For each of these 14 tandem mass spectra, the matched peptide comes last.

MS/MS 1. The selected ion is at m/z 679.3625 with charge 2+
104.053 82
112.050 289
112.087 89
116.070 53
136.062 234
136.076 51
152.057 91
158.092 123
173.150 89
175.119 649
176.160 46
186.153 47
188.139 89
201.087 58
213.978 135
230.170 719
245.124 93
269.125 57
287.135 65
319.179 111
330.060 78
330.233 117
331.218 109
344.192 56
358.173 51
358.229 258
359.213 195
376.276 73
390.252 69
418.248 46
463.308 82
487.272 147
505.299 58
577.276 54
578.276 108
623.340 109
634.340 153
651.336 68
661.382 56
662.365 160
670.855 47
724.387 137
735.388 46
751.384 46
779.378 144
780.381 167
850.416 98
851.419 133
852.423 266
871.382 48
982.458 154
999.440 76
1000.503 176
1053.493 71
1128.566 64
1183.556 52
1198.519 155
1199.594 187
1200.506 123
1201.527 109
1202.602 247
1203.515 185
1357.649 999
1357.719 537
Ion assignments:
- 376.276: y1 +K(+229.16)
- 463.308: y2 +S
- 623.340: y3 +C(+57.02)
- 724.387: y4 +T
- 1000.503: y6 +FE
- 358.229: b1 +(+229.16)-Q
- 505.299: b2 +F
- 634.340: b3 +E
- 735.388: b4 +T
- 982.458: b6 +C(+57.02)S
- 330.233: a1
- 670.855: precursor-NH3 2+
- 1357.719: precursor
- 230.170: cleaved tag
First choice: (+229.16)-QFETC(+57.02)SK(+229.16)
Confidence in the match: 90%
Monoisotopic mass: 1356.7113 Da
Explained intensity: 28%
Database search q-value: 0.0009
Protein match: Dedicator of cytokinesis protein 9 (DOCK9, Q9BZ29)
Position in protein: 609-615
Protein's organism: Homo sapiens

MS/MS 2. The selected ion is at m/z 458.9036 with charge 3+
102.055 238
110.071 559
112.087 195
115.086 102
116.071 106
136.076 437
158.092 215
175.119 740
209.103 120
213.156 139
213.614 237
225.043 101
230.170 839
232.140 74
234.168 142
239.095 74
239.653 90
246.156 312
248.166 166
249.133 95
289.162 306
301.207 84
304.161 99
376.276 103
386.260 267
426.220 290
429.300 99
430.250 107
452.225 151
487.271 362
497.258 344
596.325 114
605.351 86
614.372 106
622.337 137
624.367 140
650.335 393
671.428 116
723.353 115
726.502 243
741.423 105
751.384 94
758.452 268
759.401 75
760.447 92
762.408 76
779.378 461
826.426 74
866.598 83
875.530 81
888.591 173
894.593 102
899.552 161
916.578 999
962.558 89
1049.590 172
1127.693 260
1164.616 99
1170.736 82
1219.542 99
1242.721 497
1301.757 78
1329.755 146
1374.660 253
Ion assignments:
- 175.119: y1 +R
- 232.140: y2 +G
- 289.162: y3 +G
- 426.220: y4 +H
- 213.614: y4 2+
- 497.258: y5 +A
- 249.133: y5 2+
- 596.325: y6 +V
- 301.207: b1 +(+229.16)-A
- 430.250: b2 +E
- 487.271: b3 +G
- 650.335: b4 +Y
- 779.378: b5 +E
- 158.092: y1-NH3
- 622.337: a4
- 751.384: a5
- 102.055: immonium E
- 110.071: immonium H
- 112.087: immonium R-NH3
- 136.076: immonium Y
- 230.170: cleaved tag
First choice: (+229.16)-AEGYEVAHGGR
Confidence in the match: 99%
Monoisotopic mass: 1373.6891 Da
Explained intensity: 48%
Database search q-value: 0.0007
Protein match: Serine/threonine-protein phosphatase 5 (PPP5C, P53041)
Position in protein: 431-441
Protein's organism: Homo sapiens

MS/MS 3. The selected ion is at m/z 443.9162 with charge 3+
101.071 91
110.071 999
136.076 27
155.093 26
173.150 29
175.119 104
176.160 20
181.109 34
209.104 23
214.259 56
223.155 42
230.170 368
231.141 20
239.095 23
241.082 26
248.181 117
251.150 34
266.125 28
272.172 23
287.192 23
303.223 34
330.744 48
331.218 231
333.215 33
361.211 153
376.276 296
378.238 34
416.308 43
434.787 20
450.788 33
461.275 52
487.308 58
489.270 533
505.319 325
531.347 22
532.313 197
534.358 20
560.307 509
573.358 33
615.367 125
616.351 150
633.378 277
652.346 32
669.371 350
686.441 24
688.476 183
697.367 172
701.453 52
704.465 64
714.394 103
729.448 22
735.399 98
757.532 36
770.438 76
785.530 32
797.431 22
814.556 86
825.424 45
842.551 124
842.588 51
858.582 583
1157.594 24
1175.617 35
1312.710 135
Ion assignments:
- 376.276: y1 +K(+229.16)
- 505.319: y2 +E
- 633.378: y3 +Q
- 770.438: y4 +H
- 361.211: b1 +(+229.16)-M
- 489.270: b2 +Q
- 560.307: b3 +A
- 697.367: b4 +H
- 825.424: b5 +Q
- 487.308: y2-H2O
- 615.367: y3-H2O
- 616.351: y3-NH3
- 333.215: a1
- 461.275: a2
- 532.313: a3
- 669.371: a4
- 797.431: a5
- 181.109: internal AH-CO
- 209.104: internal AH
- 266.125: internal HQ
- 101.071: immonium Q
- 110.071: immonium H
- 230.170: cleaved tag
First choice: (+229.16)-MQAHQEK(+229.16)
Confidence in the match: 99%
Monoisotopic mass: 1328.7277 Da
Explained intensity: 64%
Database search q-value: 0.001
Protein match: Inositol 1,4,5-trisphosphate receptor-interacting protein (ITPRIP, Q8IWB1)
Position in protein: 41-47
Protein's organism: Homo sapiens

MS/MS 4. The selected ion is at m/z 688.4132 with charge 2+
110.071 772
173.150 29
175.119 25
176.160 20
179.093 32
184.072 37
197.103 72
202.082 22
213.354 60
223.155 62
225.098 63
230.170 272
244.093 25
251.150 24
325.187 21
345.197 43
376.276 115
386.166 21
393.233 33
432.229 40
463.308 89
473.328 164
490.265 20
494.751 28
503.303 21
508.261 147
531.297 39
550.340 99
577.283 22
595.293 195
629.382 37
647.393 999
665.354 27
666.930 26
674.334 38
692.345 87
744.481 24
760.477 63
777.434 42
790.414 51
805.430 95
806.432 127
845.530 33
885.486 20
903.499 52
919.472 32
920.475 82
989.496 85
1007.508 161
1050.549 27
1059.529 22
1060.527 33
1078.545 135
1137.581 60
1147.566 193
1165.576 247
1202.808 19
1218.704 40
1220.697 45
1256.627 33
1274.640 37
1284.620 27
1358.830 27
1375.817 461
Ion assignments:
- 376.276: y1 +K(+229.16)
- 473.328: y2 +P
- 744.481: y5 +GTL
- 845.530: y6 +T
- 345.197: b1 +(+229.16)-D
- 432.229: b2 +S
- 531.297: b3 +V
- 790.414: b6 +TGT
- 903.499: b7 +L
- 885.486: b7-H2O
- 503.303: a3
- 1375.817: precursor
- 230.170: cleaved tag
First choice: (+229.16)-DSVTGTLPK(+229.16)
Confidence in the match: 90%
Monoisotopic mass: 1374.8124 Da
Explained intensity: 22%
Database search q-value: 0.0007
Protein match: Plasma kallikrein (KLKB1, P03952)
Position in protein: 81-89
Protein's organism: Homo sapiens

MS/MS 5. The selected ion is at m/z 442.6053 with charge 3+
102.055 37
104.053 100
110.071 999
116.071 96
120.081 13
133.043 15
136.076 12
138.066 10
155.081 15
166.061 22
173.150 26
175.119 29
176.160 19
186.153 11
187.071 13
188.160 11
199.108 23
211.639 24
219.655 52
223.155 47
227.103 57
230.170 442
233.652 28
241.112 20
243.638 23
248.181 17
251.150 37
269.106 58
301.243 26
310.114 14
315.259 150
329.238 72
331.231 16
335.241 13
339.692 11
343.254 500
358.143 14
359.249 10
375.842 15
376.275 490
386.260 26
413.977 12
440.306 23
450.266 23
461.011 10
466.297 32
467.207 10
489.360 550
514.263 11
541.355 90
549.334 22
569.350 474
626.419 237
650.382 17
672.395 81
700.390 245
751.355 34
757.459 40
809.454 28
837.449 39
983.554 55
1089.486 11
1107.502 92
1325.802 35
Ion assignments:
- 376.275: y1 +K(+229.16)
- 489.360: y2 +L
- 626.419: y3 +H
- 757.459: y4 +M
- 983.554: y6 +PE
- 343.254: b1 +(+229.16)-I
- 440.306: b2 +P
- 569.350: b3 +E
- 700.390: b4 +M
- 837.449: b5 +H
- 359.249: y1-NH3
- 315.259: a1
- 541.355: a3
- 672.395: a4
- 809.454: a5
- 1325.802: precursor
- 199.108: internal PE-CO
- 223.155: internal HL-CO
- 227.103: internal PE
- 241.112: internal MH-CO
- 251.150: internal HL
- 269.106: internal MH
- 358.143: internal PEM
- 102.055: immonium E
- 104.053: immonium M
- 110.071: immonium H
- 230.170: cleaved tag
First choice: (+229.16)-IPEMHLK(+229.16)
Confidence in the match: 99%
Monoisotopic mass: 1324.7943 Da
Explained intensity: 84%
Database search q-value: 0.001
Protein match: Neuroblast differentiation-associated protein AHNAK (AHNAK, Q09666)
Position in protein: 3735-3741
Protein's organism: Homo sapiens

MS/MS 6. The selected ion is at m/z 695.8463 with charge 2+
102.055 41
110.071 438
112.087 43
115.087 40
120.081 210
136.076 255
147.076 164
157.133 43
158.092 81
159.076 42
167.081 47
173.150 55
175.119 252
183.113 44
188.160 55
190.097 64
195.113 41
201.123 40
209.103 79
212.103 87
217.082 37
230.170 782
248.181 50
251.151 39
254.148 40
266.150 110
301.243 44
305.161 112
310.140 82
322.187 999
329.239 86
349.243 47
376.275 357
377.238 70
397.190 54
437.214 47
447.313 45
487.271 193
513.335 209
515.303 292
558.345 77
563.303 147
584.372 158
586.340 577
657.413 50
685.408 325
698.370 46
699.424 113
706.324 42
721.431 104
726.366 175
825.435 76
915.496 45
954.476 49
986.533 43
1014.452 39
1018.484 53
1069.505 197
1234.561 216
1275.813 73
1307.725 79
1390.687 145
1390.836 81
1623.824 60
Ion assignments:
- 175.119: y1 +R
- 322.187: y2 +F
- 437.214: y3 +D
- 1014.452: y8
- 377.238: b1 +(+229.16)-F
- 563.303: b3 +GE
- 726.366: b4 +Y
- 825.435: b5 +V
- 954.476: b6 +E
- 1069.505: b7 +D
- 158.092: y1-NH3
- 305.161: y2-NH3
- 349.243: a1
- 698.370: a4
- 1390.687: precursor
- 102.055: immonium E
- 112.087: immonium R-NH3
- 120.081: immonium F
- 136.076: immonium Y
- 230.170: cleaved tag
First choice: (+229.16)-FGEYVEDFR
Confidence in the match: 99%
Monoisotopic mass: 1389.6768 Da
Explained intensity: 43%
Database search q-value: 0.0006
Protein match: GRAM domain-containing protein 4 (GRAMD4, Q6IC98)
Position in protein: 174-182
Protein's organism: Homo sapiens

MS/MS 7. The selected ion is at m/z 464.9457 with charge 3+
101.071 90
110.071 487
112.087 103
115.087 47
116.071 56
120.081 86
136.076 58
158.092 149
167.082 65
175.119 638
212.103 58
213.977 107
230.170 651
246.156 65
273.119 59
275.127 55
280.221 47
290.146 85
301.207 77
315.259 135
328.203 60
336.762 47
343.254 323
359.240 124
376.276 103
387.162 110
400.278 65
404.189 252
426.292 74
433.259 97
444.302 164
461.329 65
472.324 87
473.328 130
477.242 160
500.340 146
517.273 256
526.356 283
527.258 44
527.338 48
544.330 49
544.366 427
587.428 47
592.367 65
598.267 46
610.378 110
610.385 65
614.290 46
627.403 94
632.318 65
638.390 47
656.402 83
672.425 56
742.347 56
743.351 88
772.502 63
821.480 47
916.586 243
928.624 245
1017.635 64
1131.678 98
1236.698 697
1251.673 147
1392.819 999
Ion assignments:
- 175.119: y1 +R
- 477.242: y4 +TNS
- 587.428: b1 +(+229.16)-K(+229.16)
- 916.586: b4 +ITD
- 1017.635: b5 +T
- 1131.678: b6 +N
- 158.092: y1-NH3
- 1392.819: precursor
- 112.087: immonium R-NH3
- 230.170: cleaved tag
First choice: (+229.16)-K(+229.16)ITDTNSR
Confidence in the match: 90%
Monoisotopic mass: 1391.8138 Da
Explained intensity: 32%
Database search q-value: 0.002
Protein match: E3 ubiquitin-protein ligase UBR4 (UBR4, Q5T4S7)
Position in protein: 3173-3180
Protein's organism: Homo sapiens

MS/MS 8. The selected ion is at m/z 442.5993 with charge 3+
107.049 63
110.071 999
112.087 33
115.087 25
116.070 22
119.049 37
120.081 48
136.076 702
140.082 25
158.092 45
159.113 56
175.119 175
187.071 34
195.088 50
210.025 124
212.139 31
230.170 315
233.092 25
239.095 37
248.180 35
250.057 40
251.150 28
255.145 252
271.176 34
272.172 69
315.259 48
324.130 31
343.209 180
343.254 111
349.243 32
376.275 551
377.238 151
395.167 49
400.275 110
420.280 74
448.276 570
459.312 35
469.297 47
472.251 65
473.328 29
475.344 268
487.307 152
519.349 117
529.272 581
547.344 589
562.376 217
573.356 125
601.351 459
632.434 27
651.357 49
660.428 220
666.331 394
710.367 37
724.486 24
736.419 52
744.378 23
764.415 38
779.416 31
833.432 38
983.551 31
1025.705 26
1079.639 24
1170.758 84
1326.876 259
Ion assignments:
- 376.275: y1 +K(+229.16)
- 475.344: y2 +V
- 562.376: y3 +S
- 343.254: b1 +(+229.16)-I
- 400.275: b2 +G
- 487.307: b3 +S
- 601.351: b4 +N
- 764.415: b5 +Y
- 469.297: b3-H2O
- 833.432: b6-H2O
- 315.259: a1
- 459.312: a3
- 573.356: a4
- 736.419: a5
- 136.076: immonium Y
- 230.170: cleaved tag
First choice: (+229.16)-IGSNYSVK(+229.16)
Confidence in the match: 99%
Monoisotopic mass: 1324.7756 Da
Explained intensity: 35%
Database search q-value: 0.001
Protein match: Sulfide:quinone oxidoreductase, mitochondrial (SQOR, Q9Y6N5)
Position in protein: 166-173
Protein's organism: Homo sapiens

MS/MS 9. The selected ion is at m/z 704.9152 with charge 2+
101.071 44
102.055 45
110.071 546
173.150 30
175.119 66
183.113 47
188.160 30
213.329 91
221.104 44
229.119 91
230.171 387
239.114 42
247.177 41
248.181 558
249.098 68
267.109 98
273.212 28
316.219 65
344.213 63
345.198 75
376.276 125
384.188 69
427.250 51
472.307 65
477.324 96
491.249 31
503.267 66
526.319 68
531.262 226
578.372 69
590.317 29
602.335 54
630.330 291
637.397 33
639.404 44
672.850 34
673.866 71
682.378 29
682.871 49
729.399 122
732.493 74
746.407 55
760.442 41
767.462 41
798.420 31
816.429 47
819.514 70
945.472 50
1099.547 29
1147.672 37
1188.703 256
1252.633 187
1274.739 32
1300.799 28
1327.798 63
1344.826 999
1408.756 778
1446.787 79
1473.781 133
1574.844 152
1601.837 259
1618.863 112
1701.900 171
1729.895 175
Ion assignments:
- 376.276: y1 +K(+229.16)
- 477.324: y2 +T
- 578.372: y3 +T
- 819.514: y5 +LQ
- 344.213: b1 +(+229.16)-N
- 491.249: b2 +M(+15.99)
- 590.317: b3 +V
- 427.250: b2-CH4SO
- 526.319: b3-CH4SO
- 639.404: b4-CH4SO
- 767.462: b5-CH4SO
- 316.219: a1
- 101.071: immonium Q
- 230.171: cleaved tag
First choice: (+229.16)-NM(+15.99)VLQTTK(+229.16)
Confidence in the match: 90%
Monoisotopic mass: 1407.8161 Da
Explained intensity: 15%
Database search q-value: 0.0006
Protein match: IgGFc-binding protein (FCGBP, Q9Y6R7)
Position in protein: 4951-4958
Protein's organism: Homo sapiens

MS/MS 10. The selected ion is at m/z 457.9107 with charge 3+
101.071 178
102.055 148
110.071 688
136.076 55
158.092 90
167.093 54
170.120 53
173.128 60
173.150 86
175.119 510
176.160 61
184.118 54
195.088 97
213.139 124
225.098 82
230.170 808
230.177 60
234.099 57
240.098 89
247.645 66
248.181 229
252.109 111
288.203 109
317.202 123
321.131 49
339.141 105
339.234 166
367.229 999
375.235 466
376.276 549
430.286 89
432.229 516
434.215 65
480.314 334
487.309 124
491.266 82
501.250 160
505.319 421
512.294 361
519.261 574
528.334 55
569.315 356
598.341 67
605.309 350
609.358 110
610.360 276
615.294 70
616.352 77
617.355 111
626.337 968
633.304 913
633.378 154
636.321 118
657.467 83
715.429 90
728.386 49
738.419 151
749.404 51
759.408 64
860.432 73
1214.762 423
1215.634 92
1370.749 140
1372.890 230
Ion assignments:
- 175.119: y1 +R
- 288.203: y2 +I
- 375.235: y3 +S
- 512.294: y4 +H
- 569.315: y5 +G
- 626.337: y6 +G
- 317.202: b1 +(+229.16)-S
- 432.229: b2 +D
- 519.261: b3 +S
- 633.304: b4 +N
- 860.432: b7 +LGG
- 158.092: y1-NH3
- 247.645: y4-H2O 2+
- 501.250: b3-H2O
- 615.294: b4-H2O
- 491.266: a3
- 605.309: a4
- 167.093: internal GH-CO
- 195.088: internal GH
- 225.098: internal HS
- 252.109: internal GGH
- 339.141: internal GGHS
- 110.071: immonium H
- 230.170: cleaved tag
First choice: (+229.16)-SDSNLGGHSIR
Confidence in the match: 99%
Monoisotopic mass: 1370.7105 Da
Explained intensity: 55%
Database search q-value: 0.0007
Protein match: Zinc finger protein 638 (ZNF638, Q14966)
Position in protein: 628-638
Protein's organism: Homo sapiens

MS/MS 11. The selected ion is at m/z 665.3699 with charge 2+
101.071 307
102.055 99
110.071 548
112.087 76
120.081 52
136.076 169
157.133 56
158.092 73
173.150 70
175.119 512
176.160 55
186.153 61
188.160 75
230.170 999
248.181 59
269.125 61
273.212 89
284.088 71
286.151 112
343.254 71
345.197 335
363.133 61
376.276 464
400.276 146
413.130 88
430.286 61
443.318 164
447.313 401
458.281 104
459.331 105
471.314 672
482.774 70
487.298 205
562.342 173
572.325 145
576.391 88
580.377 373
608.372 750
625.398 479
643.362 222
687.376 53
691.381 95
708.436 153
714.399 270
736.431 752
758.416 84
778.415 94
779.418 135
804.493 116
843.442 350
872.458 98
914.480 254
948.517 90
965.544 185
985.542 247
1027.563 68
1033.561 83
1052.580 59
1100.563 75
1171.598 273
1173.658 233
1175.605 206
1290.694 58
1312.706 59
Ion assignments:
- 175.119: y1 +R
- 487.298: y4 +ALQ
- 687.376: y6 +AE
- 758.416: y7 +A
- 872.458: y8 +N
- 985.542: y9 +L
- 345.197: b1 +(+229.16)-D
- 458.281: b2 +L
- 572.325: b3 +N
- 643.362: b4 +A
- 714.399: b5 +A
- 843.442: b6 +E
- 914.480: b7 +A
- 1027.563: b8 +L
- 158.092: y1-NH3
- 286.151: y2-NH3
- 430.286: a2
- 101.071: immonium Q
- 102.055: immonium E
- 112.087: immonium R-NH3
- 230.170: cleaved tag
First choice: (+229.16)-DLNAAEALQR
Confidence in the match: 99%
Monoisotopic mass: 1328.7251 Da
Explained intensity: 36%
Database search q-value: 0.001
Protein match: Spectrin beta chain, non-erythrocytic 2 (SPTBN2, O15020)
Position in protein: 1831-1840
Protein's organism: Homo sapiens

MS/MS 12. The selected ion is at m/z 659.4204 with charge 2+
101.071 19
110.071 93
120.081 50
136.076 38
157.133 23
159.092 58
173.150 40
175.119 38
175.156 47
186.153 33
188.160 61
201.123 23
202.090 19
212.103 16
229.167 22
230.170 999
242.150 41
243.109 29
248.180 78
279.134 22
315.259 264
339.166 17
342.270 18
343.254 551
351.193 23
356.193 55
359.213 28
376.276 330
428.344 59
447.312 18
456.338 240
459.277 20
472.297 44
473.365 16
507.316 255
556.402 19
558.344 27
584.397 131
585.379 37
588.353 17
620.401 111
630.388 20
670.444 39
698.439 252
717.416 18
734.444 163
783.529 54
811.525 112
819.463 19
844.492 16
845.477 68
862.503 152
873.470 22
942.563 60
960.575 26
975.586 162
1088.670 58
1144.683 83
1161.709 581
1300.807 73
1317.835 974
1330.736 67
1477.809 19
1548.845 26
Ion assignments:
- 376.276: y1 +K(+229.16)
- 507.316: y2 +M
- 620.401: y3 +I
- 734.444: y4 +N
- 862.503: y5 +Q
- 975.586: y6 +I
- 343.254: b1 +(+229.16)-L
- 456.338: b2 +I
- 584.397: b3 +Q
- 698.439: b4 +N
- 811.525: b5 +I
- 942.563: b6 +M
- 717.416: y4-NH3
- 359.213: y4-NH3 2+
- 845.477: y5-NH3
- 315.259: a1
- 428.344: a2
- 556.402: a3
- 670.444: a4
- 783.529: a5
- 1317.835: precursor
- 242.150: internal IQ
- 243.109: internal QN
- 356.193: internal IQN
- 101.071: immonium Q
- 230.170: cleaved tag
First choice: (+229.16)-LIQNIMK(+229.16)
Confidence in the match: 99%
Monoisotopic mass: 1316.8256 Da
Explained intensity: 73%
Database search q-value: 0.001
Protein match: Cysteine desulfurase (NFS1, Q9Y697)
Position in protein: 329-335
Protein's organism: Homo sapiens

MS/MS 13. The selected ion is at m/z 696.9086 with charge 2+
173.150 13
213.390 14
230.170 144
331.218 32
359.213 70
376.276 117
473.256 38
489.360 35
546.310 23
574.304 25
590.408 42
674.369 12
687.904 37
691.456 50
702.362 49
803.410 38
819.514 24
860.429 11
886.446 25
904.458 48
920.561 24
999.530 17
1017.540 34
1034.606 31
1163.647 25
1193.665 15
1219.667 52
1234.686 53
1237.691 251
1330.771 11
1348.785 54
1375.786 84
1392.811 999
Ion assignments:
- 376.276: y1 +K(+229.16)
- 489.360: y2 +I
- 590.408: y3 +T
- 691.456: y4 +T
- 819.514: y5 +Q
- 920.561: y6 +T
- 1034.606: y7 +N
- 359.213: b1 +(+229.16)-E
- 473.256: b2 +N
- 574.304: b3 +T
- 702.362: b4 +Q
- 803.410: b5 +T
- 904.458: b6 +T
- 1017.540: b7 +I
- 886.446: b6-H2O
- 999.530: b7-H2O
- 331.218: a1
- 546.310: a3
- 674.369: a4
- 687.904: precursor-H2O 2+
- 1392.811: precursor
- 230.170: cleaved tag
First choice: (+229.16)-ENTQTTIK(+229.16)
Confidence in the match: 99%
Monoisotopic mass: 1391.8026 Da
Explained intensity: 77%
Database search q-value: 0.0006
Protein match: Heterogeneous nuclear ribonucleoprotein K (HNRNPK, P61978)
Position in protein: 172-179
Protein's organism: Homo sapiens

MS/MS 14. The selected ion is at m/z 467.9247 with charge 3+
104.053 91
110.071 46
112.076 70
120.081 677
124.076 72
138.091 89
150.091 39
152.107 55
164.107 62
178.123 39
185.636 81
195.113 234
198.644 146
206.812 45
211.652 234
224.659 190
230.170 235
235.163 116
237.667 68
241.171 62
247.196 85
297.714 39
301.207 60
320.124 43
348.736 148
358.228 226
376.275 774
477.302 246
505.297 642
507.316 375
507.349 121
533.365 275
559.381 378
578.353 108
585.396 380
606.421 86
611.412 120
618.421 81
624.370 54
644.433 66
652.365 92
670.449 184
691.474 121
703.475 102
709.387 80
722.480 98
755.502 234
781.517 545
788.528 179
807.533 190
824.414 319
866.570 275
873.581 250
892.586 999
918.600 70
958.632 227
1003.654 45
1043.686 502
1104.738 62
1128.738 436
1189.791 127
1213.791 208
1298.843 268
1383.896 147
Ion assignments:
- 376.275: y1 +K(+229.16)
- 507.316: y2 +M
- 578.353: y3 +A
- 301.207: b1 +(+229.16)-A
- 358.228: b2 +G
- 505.297: b3 +F
- 652.365: b4 +F
- 709.387: b5 +G
- 824.414: b6 +D
- 477.302: a3
- 624.370: a4
- 320.124: internal FGD
- 104.053: immonium M
- 120.081: immonium F
- 230.170: cleaved tag
First choice: (+229.16)-AGFFGDAMK(+229.16)
Confidence in the match: 99%
Monoisotopic mass: 1400.7528 Da
Explained intensity: 32%
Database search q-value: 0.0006
Protein match: Basement membrane-specific heparan sulfate proteoglycan core protein (HSPG2, P98160)
Position in protein: 797-805
Protein's organism: Homo sapiens

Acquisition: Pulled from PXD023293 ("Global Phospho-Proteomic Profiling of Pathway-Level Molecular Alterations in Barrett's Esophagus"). Material from Homo sapiens was analysed. The sample was digested using trypsin. Note that the instrument was Q Exactive HF-X. Multiply charged fragments may be listed at their singly charged m/z, since the data were charge-deconvoluted.